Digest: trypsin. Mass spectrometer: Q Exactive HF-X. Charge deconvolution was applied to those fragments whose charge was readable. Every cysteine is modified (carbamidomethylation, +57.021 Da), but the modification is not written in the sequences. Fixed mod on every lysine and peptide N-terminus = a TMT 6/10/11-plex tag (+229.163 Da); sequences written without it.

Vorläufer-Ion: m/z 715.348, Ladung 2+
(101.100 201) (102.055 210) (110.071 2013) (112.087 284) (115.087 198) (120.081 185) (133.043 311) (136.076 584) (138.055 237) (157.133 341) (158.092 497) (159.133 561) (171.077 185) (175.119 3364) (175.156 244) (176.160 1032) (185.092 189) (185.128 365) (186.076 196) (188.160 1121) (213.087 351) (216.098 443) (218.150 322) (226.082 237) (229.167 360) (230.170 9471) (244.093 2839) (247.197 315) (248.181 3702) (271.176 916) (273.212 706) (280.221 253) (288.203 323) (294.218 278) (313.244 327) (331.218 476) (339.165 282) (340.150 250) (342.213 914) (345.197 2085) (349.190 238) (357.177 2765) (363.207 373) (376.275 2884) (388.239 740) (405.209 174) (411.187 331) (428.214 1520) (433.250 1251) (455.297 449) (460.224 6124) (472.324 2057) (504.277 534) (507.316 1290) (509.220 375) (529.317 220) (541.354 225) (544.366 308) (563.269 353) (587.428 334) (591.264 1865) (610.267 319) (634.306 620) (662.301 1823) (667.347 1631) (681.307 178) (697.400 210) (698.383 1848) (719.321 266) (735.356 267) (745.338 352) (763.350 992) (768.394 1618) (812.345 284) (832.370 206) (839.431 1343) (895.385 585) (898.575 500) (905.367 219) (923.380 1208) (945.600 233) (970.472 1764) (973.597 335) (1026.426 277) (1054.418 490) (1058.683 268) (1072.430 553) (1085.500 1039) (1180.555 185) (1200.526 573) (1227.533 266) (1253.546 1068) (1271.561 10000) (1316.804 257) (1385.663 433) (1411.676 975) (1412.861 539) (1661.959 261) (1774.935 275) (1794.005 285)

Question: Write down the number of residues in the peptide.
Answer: Peptide length = 8 residues.

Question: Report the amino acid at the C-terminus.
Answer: K, that is, lysine.

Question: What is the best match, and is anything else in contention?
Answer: DDMATCMK
Certainty: secure

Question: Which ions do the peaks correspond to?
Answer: 230.170: tag ion; 460.224: b2; 376.275: y1; 345.197: b1; 591.264: b3; 662.301: b4; 970.472: y6; 667.347: y3; 768.394: y4; 839.431: y5; 507.316: y2; 923.380: b6; 1085.500: y7; 763.350: b5; 634.306: a4; 895.385: a6; 1054.418: b7; 563.269: a3; 745.338: b5-18; 133.043: immonium C(cam); 1026.426: a7; 735.356: a5; 905.367: b6-18

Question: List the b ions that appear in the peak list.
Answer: b1, b2, b3, b4, b5, b6 and b7.

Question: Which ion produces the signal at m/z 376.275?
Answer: The peak at m/z 376.275 is assigned to y1, which represents the last residue (K), charge 1+.

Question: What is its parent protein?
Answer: 14-3-3 protein theta (YWHAQ, P27348), residues 20 to 27.

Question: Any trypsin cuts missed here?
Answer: No missed cleavages.